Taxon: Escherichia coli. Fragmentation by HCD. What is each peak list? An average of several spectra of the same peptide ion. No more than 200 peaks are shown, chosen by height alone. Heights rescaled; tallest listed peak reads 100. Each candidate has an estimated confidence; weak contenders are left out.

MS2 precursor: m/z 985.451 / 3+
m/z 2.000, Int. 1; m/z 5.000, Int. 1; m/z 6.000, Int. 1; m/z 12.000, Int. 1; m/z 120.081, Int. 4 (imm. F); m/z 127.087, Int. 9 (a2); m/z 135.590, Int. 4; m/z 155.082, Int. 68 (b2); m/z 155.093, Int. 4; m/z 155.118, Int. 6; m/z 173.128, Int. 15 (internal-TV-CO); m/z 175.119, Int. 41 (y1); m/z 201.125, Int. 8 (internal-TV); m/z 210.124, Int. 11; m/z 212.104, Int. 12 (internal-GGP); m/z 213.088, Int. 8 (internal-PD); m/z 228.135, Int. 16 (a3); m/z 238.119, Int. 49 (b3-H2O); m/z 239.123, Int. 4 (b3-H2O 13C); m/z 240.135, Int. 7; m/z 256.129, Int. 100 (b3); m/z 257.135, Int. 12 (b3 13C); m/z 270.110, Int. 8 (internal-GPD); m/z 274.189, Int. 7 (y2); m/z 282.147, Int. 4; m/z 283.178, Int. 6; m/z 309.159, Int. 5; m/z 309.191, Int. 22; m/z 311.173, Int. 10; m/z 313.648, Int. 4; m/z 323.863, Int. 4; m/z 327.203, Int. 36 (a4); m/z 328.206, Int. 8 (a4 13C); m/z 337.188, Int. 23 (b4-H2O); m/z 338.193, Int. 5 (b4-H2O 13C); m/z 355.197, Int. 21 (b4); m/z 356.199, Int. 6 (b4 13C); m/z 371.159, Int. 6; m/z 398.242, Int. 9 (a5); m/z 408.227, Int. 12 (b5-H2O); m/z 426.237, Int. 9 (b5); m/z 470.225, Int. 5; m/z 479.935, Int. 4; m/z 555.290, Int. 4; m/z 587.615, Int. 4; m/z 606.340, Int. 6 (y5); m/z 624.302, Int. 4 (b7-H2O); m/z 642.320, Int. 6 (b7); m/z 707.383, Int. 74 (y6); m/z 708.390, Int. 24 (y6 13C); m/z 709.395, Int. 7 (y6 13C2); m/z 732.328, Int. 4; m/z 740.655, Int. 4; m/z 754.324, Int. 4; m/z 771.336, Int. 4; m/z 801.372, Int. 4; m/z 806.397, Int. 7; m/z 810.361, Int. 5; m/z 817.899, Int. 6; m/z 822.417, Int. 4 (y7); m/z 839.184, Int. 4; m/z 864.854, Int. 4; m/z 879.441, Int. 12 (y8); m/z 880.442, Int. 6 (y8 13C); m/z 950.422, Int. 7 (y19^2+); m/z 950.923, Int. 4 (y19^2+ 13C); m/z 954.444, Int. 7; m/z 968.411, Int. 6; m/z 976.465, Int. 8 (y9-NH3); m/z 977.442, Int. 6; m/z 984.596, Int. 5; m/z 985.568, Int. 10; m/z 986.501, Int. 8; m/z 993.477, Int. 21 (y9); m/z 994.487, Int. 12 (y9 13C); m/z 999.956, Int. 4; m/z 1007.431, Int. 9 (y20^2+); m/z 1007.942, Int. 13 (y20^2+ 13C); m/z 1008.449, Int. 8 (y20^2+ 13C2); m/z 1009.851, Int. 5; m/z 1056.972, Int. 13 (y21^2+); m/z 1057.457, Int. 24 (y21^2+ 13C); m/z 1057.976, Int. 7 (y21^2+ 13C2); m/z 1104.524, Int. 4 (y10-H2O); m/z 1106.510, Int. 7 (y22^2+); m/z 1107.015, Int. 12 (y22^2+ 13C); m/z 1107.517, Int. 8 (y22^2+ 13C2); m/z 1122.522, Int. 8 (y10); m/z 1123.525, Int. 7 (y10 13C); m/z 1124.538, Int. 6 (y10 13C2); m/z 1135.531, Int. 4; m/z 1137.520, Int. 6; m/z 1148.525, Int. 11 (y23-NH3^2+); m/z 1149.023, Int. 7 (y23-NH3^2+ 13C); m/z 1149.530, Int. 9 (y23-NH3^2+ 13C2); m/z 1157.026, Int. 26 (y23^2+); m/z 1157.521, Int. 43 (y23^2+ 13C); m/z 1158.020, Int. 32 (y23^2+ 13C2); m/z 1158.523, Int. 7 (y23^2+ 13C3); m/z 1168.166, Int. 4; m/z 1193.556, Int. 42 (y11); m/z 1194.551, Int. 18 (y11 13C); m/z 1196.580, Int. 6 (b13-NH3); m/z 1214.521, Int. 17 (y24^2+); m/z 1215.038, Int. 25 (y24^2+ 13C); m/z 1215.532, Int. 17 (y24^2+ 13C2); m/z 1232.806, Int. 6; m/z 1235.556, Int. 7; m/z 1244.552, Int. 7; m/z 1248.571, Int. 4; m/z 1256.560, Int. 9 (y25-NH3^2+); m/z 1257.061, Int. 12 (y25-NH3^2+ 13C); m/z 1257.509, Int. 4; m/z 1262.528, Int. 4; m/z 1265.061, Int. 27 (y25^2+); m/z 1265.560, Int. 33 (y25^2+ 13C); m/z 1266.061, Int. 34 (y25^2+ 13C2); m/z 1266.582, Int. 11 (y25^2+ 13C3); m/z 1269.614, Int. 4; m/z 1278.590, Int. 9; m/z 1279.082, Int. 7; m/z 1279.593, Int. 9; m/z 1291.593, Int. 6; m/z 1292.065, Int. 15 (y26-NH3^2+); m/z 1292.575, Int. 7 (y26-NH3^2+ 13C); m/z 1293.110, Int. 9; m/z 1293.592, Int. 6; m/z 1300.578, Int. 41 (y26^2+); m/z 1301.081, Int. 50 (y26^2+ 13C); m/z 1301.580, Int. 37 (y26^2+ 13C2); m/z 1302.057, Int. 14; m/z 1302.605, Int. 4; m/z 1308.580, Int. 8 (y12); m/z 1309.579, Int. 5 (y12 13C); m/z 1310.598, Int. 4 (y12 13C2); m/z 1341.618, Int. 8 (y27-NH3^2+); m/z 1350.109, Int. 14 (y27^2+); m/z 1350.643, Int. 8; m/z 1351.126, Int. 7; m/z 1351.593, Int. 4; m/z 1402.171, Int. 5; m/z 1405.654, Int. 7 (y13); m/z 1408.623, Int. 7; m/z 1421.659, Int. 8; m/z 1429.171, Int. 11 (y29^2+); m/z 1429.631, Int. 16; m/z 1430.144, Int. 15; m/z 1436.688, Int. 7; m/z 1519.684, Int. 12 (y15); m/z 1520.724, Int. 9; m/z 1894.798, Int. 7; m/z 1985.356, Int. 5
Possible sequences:
1. PGTVATDTVVNTGAEGGPDAENGDTGQFVR plus a sodium ion in place of a proton (+21.982 Da), site not determined: 0.99